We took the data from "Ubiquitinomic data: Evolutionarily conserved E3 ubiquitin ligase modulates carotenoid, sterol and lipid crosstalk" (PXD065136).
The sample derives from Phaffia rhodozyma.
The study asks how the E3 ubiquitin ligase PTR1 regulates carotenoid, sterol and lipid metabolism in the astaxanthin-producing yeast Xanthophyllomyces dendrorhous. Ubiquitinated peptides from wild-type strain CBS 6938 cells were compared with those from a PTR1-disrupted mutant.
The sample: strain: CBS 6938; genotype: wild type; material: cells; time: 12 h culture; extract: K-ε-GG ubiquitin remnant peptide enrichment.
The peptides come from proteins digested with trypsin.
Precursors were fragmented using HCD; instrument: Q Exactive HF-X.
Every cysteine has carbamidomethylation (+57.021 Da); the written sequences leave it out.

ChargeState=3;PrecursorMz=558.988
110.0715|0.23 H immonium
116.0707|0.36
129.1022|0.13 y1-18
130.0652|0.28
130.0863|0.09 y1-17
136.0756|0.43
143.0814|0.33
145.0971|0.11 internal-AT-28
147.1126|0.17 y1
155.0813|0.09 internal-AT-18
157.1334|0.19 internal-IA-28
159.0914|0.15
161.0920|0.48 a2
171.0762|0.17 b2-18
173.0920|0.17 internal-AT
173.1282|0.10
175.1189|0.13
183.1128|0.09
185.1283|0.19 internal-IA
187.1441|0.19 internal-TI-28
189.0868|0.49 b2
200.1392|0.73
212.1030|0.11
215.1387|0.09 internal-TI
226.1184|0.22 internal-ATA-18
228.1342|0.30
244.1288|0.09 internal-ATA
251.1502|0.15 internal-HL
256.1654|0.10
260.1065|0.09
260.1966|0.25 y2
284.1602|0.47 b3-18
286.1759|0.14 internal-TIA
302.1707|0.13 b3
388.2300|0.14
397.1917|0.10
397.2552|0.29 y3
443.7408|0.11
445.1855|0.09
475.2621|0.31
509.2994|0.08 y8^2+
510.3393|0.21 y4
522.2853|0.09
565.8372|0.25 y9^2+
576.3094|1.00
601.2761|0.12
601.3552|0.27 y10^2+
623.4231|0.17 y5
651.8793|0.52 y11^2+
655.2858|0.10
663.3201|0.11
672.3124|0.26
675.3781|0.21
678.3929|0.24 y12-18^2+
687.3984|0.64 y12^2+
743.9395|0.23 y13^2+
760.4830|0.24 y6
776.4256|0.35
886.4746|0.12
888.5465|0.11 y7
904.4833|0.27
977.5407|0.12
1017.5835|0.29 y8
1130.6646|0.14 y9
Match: STIATALEQHLLHLK
P(correct): 99%
PTMs: none; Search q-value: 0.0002; Protein match: Adenylyl-sulfate kinase (A0A0F7SLB2)
Likely co-fragmented peptide: NIMQNAVQTVTSAAAR (3+, m/z 558.96): y1 175.1189, b2 228.1342, y4 388.2300, y5 475.2621, y6 576.3094, b5 601.2761, b6 672.3124, y7 675.3781, y8 776.4256, y9 904.4833